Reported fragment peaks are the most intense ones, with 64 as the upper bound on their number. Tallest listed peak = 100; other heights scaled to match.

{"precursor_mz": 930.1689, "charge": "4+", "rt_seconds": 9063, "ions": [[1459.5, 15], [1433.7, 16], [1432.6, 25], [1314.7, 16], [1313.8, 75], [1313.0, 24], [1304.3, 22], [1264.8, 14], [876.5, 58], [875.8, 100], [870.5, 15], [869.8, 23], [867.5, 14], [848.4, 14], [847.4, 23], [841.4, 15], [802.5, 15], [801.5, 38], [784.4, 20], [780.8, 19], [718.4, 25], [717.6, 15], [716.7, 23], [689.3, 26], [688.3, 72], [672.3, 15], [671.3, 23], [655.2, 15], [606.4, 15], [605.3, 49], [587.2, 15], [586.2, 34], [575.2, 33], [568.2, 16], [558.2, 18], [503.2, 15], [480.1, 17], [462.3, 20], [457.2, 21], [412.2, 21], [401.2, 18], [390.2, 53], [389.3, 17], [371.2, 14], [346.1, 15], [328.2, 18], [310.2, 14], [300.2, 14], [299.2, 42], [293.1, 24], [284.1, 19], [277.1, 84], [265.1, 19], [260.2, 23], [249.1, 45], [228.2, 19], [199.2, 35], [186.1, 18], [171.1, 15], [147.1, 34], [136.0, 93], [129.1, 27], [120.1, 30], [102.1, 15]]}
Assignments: 875.8 y21+++ or y14++, 136.0 Imm-Y, 277.1 b2+, 688.3 b6+, 390.2 b3+, 605.3 y5+, 249.1 a2+, 801.5 b7+, 147.1 y1+, 120.1 Imm-F, 129.1 y1-H2O+, 689.3 b6+ isotope, 718.4 y6+, 1432.6 y12+, 1313.0 y21++, 847.4 y7+, 260.2 y2+, 716.7 y12++, 671.3 b6-NH3+, 784.4 b7-NH3+, 780.8 y13++, 389.3 y3+, 1433.7 y12+ isotope, 1459.5 y23++, 503.2 b4+, 802.5 b7+ isotope, 606.4 y5+ isotope, 1264.8 y20++, 848.4 y7+ isotope, 371.2 y3-H2O+
Suggested sequence: FEIINAIYEPTEEEC[+57.0215]EW[+3.9949]KPDEEDEISEELK
Probability: 90%
Theoretical neutral mass: 3716.6451 Da; Intensity explained: 57%; Backbone bonds with an ion: 15 of 29; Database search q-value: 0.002

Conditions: Peptides were produced with trypsin as the protease. Method used for fragmentation: HCD. Fragment m/z values are accurate only to about 0.5.